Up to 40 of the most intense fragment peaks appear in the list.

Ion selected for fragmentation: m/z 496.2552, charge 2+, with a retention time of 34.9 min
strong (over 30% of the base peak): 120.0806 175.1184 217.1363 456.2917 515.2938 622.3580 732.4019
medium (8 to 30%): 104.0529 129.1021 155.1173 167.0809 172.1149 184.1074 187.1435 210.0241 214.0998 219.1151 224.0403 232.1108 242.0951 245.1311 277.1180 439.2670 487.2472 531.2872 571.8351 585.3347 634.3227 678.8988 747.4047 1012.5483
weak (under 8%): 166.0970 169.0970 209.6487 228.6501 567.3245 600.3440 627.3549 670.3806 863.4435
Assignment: QMFEPALR (0.99)
Mods: none | Mass error: +0.2 ppm | Intensity explained: 46% | Bond coverage: 5 of 7 | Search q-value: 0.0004 | Measured neutral mass: 990.496 Da
What each peak is: 456.2917 = y4; 120.0806 = immonium F; 732.4019 = y6; 175.1184 = y1; 487.2472 = parent-H2O++; 104.0529 = immonium M; 242.0951 = b2-H2O; 585.3347 = y5; 277.1180 = int FE; 439.2670 = y4-NH3; 232.1108 = a2; 228.6501 = y4++; 567.3245 = y5-H2O; 863.4435 = y7; 169.0970 = int PA

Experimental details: The digestion used trypsin. Analysis was carried out on Q Exactive HF.